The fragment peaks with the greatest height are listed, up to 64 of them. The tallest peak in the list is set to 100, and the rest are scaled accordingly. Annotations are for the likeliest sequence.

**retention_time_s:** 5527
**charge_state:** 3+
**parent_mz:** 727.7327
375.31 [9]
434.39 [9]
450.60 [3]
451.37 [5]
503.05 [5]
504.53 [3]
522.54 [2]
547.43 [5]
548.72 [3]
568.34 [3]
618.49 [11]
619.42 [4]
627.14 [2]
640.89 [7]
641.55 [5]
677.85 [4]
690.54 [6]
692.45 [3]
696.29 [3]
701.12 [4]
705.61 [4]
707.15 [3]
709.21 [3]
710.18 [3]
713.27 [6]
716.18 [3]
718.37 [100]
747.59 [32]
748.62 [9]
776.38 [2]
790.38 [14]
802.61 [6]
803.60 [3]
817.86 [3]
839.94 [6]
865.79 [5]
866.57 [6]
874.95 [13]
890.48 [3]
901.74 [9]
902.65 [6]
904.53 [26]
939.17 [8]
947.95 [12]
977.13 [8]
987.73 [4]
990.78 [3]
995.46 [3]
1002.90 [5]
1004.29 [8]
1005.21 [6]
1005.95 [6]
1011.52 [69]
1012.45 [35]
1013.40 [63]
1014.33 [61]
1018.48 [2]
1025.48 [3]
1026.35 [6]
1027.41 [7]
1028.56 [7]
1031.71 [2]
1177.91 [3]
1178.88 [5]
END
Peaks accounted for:
375.31,y3+ +SLR
504.53,y4+ +E
802.61,y7+ +AQV
901.74,y8+ +V
451.37,y8++
718.37,y12++
874.95,y15++ +IAE
434.39,b1+ +(tmtpro)-E
547.43,b2+ +I
618.49,b3+ +A
747.59,b4+ +E
690.54,b9++
790.38,b11++ +AQ
947.95,b14++ +VES
1004.29,b15++ +L
619.42,b3+ isotope
748.62,b4+ isotope
803.60,y7+ isotope
902.65,y8+ isotope
ID: (tmtpro)-EIAETRFEVAQVESLR 99%
PTMs: a TMTpro tag on the N-terminus
Chemical formula: C89[13C]7H158N24[15N]2O31
Theoretical neutral mass: 2180.1762 Da
Intensity explained: 39%
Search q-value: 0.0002
Protein: Nucleoprotein TPR (TPR, P12270)
Organism: Homo sapiens
Precursor neutral mass: 2180.176 Da
Order not fixed by the main ion series: T5-E8, A10-Q11

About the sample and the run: Species of origin: Homo sapiens. Recorded for this sample: strain: HEK293T; material: cell lysate, soluble fraction after heating; treatment: thermal gradient 42-62 °C (PISA). Digested with trypsin. Setup: Orbitrap Eclipse, CID. Fragment masses are of low resolution, good to about 0.5 m/z.